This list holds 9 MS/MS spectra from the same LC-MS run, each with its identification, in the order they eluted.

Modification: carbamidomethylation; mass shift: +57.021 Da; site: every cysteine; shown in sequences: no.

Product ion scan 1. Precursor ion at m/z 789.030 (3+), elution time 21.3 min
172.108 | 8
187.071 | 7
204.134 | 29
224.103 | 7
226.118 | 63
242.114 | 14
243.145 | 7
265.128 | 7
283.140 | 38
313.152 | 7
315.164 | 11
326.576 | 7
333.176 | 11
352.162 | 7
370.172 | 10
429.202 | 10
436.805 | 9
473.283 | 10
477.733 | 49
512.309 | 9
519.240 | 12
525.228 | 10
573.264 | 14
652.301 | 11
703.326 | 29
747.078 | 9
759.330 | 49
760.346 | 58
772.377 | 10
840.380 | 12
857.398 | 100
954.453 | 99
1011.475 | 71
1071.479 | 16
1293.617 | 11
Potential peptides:
  GESGNKGEPGSAGPQGPPGPSGEEGK picked at isotope +1 (confidence 0.90)
Peaks accounted for:
204.134,y2
333.176,y3
519.240,y5
703.326,y7
352.162,y7^2+
760.346,y8
857.398,y9
429.202,y9^2+
954.453,y10
477.733,y10^2+
1011.475,y11
1293.617,y14
187.071,b2
573.264,b6
759.330,b8
1071.479,b12
315.164,y3-H2O
840.380,y9-NH3
224.103,int(PGS-H2O)
226.118,int(PQ)
242.114,int(PGS)
243.145,int(NK)
283.140,int(GPQ)
313.152,int(PGSA)
370.172,int(PGSAG)
525.228,int(PGPSGE)

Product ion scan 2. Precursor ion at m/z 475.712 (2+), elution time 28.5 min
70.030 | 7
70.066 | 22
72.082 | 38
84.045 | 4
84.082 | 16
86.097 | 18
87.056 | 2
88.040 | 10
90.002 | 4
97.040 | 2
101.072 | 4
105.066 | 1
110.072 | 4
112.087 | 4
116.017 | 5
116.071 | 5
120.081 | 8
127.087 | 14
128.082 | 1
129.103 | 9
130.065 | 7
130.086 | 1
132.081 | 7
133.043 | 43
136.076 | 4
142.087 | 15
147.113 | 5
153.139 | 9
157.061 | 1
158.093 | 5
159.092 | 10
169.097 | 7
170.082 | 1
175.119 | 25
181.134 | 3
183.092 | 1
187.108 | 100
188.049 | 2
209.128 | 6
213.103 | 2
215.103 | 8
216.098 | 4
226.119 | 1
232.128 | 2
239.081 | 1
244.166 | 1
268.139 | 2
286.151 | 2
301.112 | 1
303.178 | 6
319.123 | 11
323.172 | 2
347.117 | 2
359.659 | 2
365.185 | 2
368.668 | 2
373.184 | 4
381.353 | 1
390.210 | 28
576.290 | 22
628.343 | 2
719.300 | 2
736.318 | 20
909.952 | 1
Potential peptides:
  DVCWSQR (confidence 0.98)
Peaks accounted for:
175.119,y1
303.178,y2
390.210,y3
576.290,y4
736.318,y5
368.668,y5^2+
215.103,b2
158.093,y1-NH3
286.151,y2-NH3
373.184,y3-NH3
719.300,y5-NH3
359.659,y5-H2O^2+
88.040,a1
187.108,a2
216.098,int(SQ)
319.123,int(CW-CO)
347.117,int(CW)
72.082,V immonium
84.045,Q-NH3 immonium
101.072,Q immonium
112.087,R-NH3 immonium
133.043,C(cam) immonium
159.092,W immonium

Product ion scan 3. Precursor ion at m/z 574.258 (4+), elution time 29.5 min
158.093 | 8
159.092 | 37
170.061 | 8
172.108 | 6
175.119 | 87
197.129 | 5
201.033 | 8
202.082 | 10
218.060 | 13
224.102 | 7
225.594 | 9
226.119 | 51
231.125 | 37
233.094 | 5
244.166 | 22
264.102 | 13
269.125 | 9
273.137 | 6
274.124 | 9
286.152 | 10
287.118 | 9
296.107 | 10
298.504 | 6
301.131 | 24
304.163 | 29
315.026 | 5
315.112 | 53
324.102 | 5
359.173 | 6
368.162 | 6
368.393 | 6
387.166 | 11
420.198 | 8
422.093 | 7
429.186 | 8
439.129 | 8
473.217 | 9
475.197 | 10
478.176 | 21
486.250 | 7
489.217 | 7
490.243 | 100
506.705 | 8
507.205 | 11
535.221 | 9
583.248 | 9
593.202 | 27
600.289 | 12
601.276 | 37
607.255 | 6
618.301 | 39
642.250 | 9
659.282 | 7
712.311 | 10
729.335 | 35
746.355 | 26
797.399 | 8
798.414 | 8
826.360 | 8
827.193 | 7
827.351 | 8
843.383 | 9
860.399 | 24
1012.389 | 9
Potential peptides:
  PGCYDN[Deamidated]GKHYQINQQWER (confidence 0.85)
  PGCYDNGKHYQ[Deamidated]INQQWER (confidence 0.15)
Positional isomers that this scan does not fully resolve.
Peaks accounted for (top candidate):
175.119,y1
304.163,y2
490.243,y3
618.301,y4
746.355,y5
860.399,y6
315.112,b3
478.176,b4
593.202,b5
158.093,y1-NH3
286.152,y2-H2O
473.217,y3-NH3
600.289,y4-H2O
601.276,y4-NH3
729.335,y5-NH3
843.383,y6-NH3
1012.389,b9-H2O
506.705,b9-H2O^2+
287.118,a3
218.060,int(GC)
273.137,int(HY-CO)
296.107,int(CY-CO)
301.131,int(HY)
324.102,int(CY)
429.186,int(HYQ)
439.129,int(CYD)
159.092,W immonium

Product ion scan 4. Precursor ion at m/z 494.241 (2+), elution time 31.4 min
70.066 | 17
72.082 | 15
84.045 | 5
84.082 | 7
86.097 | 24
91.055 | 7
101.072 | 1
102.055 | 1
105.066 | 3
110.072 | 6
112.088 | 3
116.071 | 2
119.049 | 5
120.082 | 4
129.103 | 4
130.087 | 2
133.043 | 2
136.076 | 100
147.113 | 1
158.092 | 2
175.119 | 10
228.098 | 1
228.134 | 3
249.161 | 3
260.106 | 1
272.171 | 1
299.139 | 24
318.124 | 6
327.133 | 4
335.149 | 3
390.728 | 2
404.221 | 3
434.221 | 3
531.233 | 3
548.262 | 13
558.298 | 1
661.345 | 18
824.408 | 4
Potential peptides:
  YYINVCR (confidence 0.99)
Peaks accounted for:
175.119,y1
335.149,y2
434.221,y3
548.262,y4
661.345,y5
824.408,y6
327.133,b2
158.092,y1-NH3
318.124,y2-NH3
531.233,y4-NH3
299.139,a2
228.134,int(IN)
260.106,int(VC)
72.082,V immonium
86.097,L/I immonium
112.088,R-NH3 immonium
133.043,C(cam) immonium
136.076,Y immonium

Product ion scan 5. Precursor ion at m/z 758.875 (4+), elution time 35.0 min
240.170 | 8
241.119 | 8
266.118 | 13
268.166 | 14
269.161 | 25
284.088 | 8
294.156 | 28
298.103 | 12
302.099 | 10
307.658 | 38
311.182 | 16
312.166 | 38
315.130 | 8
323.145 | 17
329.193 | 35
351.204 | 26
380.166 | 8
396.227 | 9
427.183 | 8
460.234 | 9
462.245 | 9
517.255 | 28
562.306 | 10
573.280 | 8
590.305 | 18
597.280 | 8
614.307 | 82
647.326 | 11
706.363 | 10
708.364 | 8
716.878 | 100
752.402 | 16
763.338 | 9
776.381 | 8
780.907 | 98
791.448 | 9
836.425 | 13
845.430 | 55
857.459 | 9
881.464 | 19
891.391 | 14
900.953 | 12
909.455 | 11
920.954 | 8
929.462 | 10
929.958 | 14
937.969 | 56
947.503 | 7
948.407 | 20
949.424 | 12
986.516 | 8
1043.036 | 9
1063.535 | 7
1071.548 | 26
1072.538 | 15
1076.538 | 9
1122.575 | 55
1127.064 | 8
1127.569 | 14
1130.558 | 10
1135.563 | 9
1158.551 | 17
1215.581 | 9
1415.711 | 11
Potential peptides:
  GDEGPIGHQGPIGQEGAPGRPGSPGLPGMPGR (confidence 0.99)
Peaks accounted for:
329.193,y3
460.234,y4
517.255,y5
614.307,y6
307.658,y6^2+
881.464,y9
1122.575,y12
716.878,y15^2+
752.402,y16^2+
780.907,y17^2+
845.430,y18^2+
909.455,y19^2+
937.969,y20^2+
1043.036,y22^2+
1071.548,y23^2+
1135.563,y24^2+
302.099,b3
763.338,b8
891.391,b9
948.407,b10
1158.551,b12
1215.581,b13
311.182,y3-H2O
312.166,y3-NH3
597.280,y6-NH3
1415.711,y15-NH3
708.364,y15-NH3^2+
836.425,y18-H2O^2+
900.953,y19-NH3^2+
929.462,y20-NH3^2+
1127.064,y24-NH3^2+
284.088,b3-H2O
1130.558,a12
268.166,int(GPI)
315.130,int(GQE)
323.145,int(GHQ)
380.166,int(GHQG)
396.227,int(QGPI)
590.305,int(PIGHQG)
929.958,y20-NH3^2+ M+1
1127.569,y24-NH3^2+ M+1

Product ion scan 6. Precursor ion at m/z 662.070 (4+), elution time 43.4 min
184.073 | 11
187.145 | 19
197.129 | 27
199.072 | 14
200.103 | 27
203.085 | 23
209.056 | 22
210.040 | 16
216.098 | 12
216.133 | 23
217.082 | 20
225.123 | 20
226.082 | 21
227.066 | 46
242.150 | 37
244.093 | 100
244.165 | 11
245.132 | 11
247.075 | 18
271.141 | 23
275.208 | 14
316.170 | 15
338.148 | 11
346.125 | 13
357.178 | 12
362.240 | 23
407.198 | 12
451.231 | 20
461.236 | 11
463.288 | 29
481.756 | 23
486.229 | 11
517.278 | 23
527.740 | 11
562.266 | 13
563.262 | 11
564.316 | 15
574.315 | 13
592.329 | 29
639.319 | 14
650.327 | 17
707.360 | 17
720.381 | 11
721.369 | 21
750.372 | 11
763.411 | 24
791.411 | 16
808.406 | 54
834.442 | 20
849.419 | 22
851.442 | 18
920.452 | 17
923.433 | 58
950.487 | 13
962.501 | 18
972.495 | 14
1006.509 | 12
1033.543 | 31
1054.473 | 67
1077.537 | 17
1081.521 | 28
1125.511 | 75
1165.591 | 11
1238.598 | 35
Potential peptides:
  DQLEAHIQAAQAMLAMDTDETSKK (confidence 0.99)
Peaks accounted for:
275.208,y2
362.240,y3
463.288,y4
592.329,y5
707.360,y6
808.406,y7
923.433,y8
1054.473,y9
527.740,y9^2+
1125.511,y10
563.262,y10^2+
1238.598,y11
244.093,b2
357.178,b3
1077.537,b10
574.315,y5-H2O
226.082,b2-H2O
227.066,b2-NH3
216.098,a2
199.072,int(DT-H2O)
200.103,int(QA)
203.085,int(AM)
216.133,int(SK)
217.082,int(DT)
242.150,int(QL)
245.132,int(ML)
247.075,int(MD)
271.141,int(QAA)
316.170,int(AML)
338.148,int(EAH)
346.125,int(TDE)
451.231,int(LEAH)

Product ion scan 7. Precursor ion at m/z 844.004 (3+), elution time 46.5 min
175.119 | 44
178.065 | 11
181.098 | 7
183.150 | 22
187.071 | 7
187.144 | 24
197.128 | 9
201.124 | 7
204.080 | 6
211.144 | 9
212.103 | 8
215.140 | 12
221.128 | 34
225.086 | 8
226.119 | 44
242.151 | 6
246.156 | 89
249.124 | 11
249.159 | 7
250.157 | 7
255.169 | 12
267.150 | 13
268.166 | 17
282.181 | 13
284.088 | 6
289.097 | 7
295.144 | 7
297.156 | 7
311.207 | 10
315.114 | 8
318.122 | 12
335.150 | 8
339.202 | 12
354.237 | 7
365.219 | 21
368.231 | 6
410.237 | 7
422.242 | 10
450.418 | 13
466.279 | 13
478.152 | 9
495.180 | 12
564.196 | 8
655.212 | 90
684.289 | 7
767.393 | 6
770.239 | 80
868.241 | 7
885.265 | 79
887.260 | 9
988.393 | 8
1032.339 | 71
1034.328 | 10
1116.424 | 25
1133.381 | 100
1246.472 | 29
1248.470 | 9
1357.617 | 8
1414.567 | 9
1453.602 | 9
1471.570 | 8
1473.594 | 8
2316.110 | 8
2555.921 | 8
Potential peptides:
  GEDGMCAGPLAGPALTFDDCCCR (confidence 0.99)
Peaks accounted for:
175.119,y1
335.150,y2
495.180,y3
655.212,y4
770.239,y5
885.265,y6
1032.339,y7
1133.381,y8
1246.472,y9
1414.567,y11
1471.570,y12
187.071,b2
988.393,b10
1116.424,b12
318.122,y2-NH3
478.152,y3-NH3
868.241,y6-NH3
284.088,b3-H2O
183.150,int(PL-CO)
187.144,int(LT-CO)
197.128,int(LT-H2O)
211.144,int(PL)
215.140,int(LT)
221.128,int(TF-CO)
226.119,int(AGP)
242.151,int(LAG)
249.124,int(TF)
268.166,int(GPL)
282.181,int(PLA)
289.097,int(CAG)
297.156,int(AGPA)
339.202,int(AGPL)

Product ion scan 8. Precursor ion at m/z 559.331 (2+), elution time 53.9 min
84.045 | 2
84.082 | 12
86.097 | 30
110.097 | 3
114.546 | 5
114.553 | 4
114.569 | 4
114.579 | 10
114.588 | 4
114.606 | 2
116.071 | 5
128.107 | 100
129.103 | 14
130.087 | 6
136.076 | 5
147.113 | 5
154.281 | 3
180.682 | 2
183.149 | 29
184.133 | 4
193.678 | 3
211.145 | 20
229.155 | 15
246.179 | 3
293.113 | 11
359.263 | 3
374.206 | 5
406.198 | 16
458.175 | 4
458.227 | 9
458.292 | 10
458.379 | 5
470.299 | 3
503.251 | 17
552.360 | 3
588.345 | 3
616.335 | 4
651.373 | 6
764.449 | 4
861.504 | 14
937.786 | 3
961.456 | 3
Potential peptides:
  [Acetyl]-LTPLYELVK (confidence 0.99)
Peaks accounted for:
147.113,y1
246.179,y2
359.263,y3
651.373,y5
764.449,y6
861.504,y7
129.103,y1-H2O
130.087,y1-NH3
470.299,y4-H2O
128.107,a1
229.155,a2
183.149,int(PL-CO)
211.145,int(PL)
293.113,int(YE)
374.206,int(PLY)
406.198,int(LYE)
503.251,int(PLYE)
616.335,int(PLYEL)
84.045,E-H2O immonium
84.082,K-NH3 immonium
86.097,L/I immonium
136.076,Y immonium

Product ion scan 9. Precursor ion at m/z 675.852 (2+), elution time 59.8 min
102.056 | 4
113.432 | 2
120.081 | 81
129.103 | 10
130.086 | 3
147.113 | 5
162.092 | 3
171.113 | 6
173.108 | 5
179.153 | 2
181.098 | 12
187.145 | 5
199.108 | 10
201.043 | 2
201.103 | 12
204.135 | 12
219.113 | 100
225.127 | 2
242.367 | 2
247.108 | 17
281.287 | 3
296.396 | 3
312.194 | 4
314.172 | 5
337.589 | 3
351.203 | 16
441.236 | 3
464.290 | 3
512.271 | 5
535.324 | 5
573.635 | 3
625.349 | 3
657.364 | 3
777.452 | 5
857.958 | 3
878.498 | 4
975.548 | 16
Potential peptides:
  [Acetyl]-GFEPTLEALFGK (confidence 0.99)
Peaks accounted for:
147.113,y1
204.135,y2
351.203,y3
464.290,y4
535.324,y5
777.452,y7
878.498,y8
975.548,y9
247.108,b2
129.103,y1-H2O
130.086,y1-NH3
219.113,a2
171.113,int(PT-CO)
181.098,int(PT-H2O)
199.108,int(PT)
312.194,int(PTL)
314.172,int(LEA)
441.236,int(EPTL)
512.271,int(PTLEA)
102.056,E immonium
120.081,F immonium

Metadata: Species: Homo sapiens. The study profiles the proteome of extracellular vesicles (exosomes) released by four Merkel cell carcinoma cell lines, to find vesicle proteins shared across lines and linked to motility, metastasis and tumour progression. Vesicles from each cell line were analysed in a single initial run and in two further triplicate series. Extracellular vesicles isolated from the culture of Merkel cell carcinoma cell lines; proteins digested and analysed by LC-MS/MS on a Q Exactive. For digestion, trypsin was used. The fragments were produced by HCD.